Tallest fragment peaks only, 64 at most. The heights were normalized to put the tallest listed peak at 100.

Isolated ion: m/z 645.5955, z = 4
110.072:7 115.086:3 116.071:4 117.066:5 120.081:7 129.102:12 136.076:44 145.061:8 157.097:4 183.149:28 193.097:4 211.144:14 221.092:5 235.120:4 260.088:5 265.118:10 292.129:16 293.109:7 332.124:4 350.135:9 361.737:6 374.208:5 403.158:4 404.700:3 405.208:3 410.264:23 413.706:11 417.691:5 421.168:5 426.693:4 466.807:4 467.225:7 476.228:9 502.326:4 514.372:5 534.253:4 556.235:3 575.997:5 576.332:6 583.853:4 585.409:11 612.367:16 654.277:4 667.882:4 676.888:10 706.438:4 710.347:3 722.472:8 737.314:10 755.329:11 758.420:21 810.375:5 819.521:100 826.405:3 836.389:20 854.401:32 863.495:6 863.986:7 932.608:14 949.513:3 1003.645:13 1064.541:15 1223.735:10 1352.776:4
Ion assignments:
ion	m/z
y4	514.372
y5	585.409
y6	722.472
y6 2+	361.737
y7	819.521
y7 2+	410.264
y8	932.608
y8 2+	466.807
y9	1003.645
y9 2+	502.326
y10 2+	583.853
y11	1223.735
y11 2+	612.367
y12	1352.776
y12 2+	676.888
y13 2+	758.420
y15 2+	863.495
y15 3+	575.997
b2	145.061
b3	260.088
b7	654.277
b8	755.329
b9	854.401
b10 2+	476.228
b11	1064.541
y12-H2O 2+	667.882
b8-H2O	737.314
b9-H2O	836.389
b10-H2O 2+	467.225
a2	117.066
a9	826.405
internal GV-CO	129.102
internal GV	157.097
internal PI-CO	183.149
internal GY-CO	193.097
internal PI	211.144
internal GY	221.092
internal PH	235.120
internal GYA	292.129
internal YEG-H2O	332.124
internal YEG	350.135
internal PIY	374.208
immonium H	110.072
immonium Y	136.076
y15 3+ iso1	576.332
First choice: SGDGVTHTVPIYEGYALPHAILRL [confident, 99%]
Modified residues: none | Matched intensity: 85%

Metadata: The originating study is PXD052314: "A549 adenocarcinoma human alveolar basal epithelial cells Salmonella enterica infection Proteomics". Organisms in this study: Escherichia coli and Homo sapiens. Experimental condition: strain: A549; material: cells. These are peptides measured without any protease digest. Which instrument and fragmentation? Orbitrap Exploris 480 and HCD.